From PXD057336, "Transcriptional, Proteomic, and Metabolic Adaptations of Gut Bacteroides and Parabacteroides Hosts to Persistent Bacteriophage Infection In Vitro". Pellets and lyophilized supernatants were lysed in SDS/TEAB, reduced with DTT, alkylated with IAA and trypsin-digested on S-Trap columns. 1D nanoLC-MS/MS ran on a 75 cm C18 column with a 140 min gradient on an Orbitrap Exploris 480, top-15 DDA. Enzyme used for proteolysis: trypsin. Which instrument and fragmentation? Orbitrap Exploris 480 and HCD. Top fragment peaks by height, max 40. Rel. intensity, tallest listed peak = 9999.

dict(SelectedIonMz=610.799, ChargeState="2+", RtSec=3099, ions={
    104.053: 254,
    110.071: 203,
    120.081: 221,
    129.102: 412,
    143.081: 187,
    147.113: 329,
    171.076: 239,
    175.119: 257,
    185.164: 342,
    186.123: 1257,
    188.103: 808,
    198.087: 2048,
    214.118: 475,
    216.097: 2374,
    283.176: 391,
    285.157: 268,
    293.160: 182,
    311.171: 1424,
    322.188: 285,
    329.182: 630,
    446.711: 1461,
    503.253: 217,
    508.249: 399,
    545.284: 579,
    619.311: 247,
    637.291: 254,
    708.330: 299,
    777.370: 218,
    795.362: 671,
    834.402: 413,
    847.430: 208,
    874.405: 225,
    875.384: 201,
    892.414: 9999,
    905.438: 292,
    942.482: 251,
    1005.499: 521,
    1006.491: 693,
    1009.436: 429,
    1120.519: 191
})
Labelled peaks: y1 +R at 175.119, y2 +F at 322.188, y4 +GE at 508.249, y5 +E at 637.291, y6 +A at 708.330, y7 +S at 795.362, y8 +P at 892.414, y8++ at 446.711, y9 +I at 1005.499, y9++ at 503.253, b2 +NT at 216.097, b3 +I at 329.182, y8-H2O at 874.405, y8-NH3 at 875.384, b2-H2O at 198.087, b3-H2O at 311.171, a2 at 188.103, F immonium at 120.081
Assignment: NTIPSAEGEFR, very high, 99%
Mods: none
Elemental formula: C52H81N15O19
Monoisotopic mass: 1219.5833 Da
Stretches of unproven order: N1-T2, G8-E9